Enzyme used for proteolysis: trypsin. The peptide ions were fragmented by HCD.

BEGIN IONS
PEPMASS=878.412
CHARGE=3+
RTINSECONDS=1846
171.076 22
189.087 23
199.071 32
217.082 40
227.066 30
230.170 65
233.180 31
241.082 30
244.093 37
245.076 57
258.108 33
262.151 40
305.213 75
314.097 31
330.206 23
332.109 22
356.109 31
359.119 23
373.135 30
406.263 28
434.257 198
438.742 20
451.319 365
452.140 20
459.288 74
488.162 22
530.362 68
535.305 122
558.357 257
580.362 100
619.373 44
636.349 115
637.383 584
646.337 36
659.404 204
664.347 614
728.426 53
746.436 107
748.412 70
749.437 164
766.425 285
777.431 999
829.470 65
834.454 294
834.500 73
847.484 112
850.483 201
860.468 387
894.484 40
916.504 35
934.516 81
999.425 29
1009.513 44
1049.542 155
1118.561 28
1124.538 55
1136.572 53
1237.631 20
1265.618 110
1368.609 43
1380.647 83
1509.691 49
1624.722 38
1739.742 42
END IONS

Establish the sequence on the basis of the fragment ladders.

For the precursor at m/z 878.412 in charge state 3+, the neutral mass is 2632.214 Da.

y series, reading in from the C-terminus, initial value water plus a proton (19.018):
y1 451.319: +432.301 = K(+304.21)
y2 580.362: +129.043 = E
y3 637.383: +57.021 = G
y4 766.425: +129.042 = E
y5 894.484: +128.059 = Q
y6 1009.513: +115.029 = D
y7 1124.538: +115.025 = D
y9 1368.609: +244.071 = tentatively D + E, or M(+15.99) + P, order unknown
From the last y ion to the intact peptide (MH+): 1264.61 = unidentified residues

Starting from a proton (1.007), the b series reads from the N-terminus:
b2 459.288: +458.281 = tentatively G + P, after taking off the terminal +304.21, order unknown
b3 558.357: +99.069 = V
b4 659.404: +101.047 = T
b5 746.436: +87.032 = S
b6 847.484: +101.048 = T
b7 934.516: +87.032 = S
b8 1049.542: +115.026 = D
b9 1136.572: +87.030 = S
b10 1265.618: +129.046 = E
b11 1380.647: +115.029 = D
b12 1509.691: +129.044 = E
b13 1624.722: +115.031 = D
b14 1739.742: +115.020 = D

From these steps alone: (458.281 Da)VTSTSDSEDEDDQEGEK[TMTpro].

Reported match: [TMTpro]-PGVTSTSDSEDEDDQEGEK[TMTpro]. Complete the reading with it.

The gap of 458.281 is [TMTpro]-PG, calculated 458.281.
Total: 2632.212 Da calculated, 2632.214 Da from the precursor.

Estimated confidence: 99%
Annotated peaks:
451.319 y1
580.362 y2
637.383 y3
766.425 y4
894.484 y5
1009.513 y6
1124.538 y7
1368.609 y9
459.288 b2
558.357 b3
659.404 b4
746.436 b5
847.484 b6
934.516 b7
1049.542 b8
1136.572 b9
1265.618 b10
1380.647 b11
1509.691 b12
1624.722 b13
1739.742 b14
619.373 y3-18
748.412 y4-18
438.742 y5-18(2+)
728.426 b5-18
829.470 b6-18
916.504 b7-18
1118.561 b9-18
530.362 a3
171.076 TS-18 internal
189.087 TS internal
199.071 SE-18 internal
217.082 SE internal
227.066 ED-18 internal
244.093 DQ internal
245.076 ED internal
258.108 QE internal
314.097 DSE-18 internal
332.109 DSE internal
359.119 DDQ internal
373.135 DQE internal
488.162 EDDQ internal
305.213 tag ion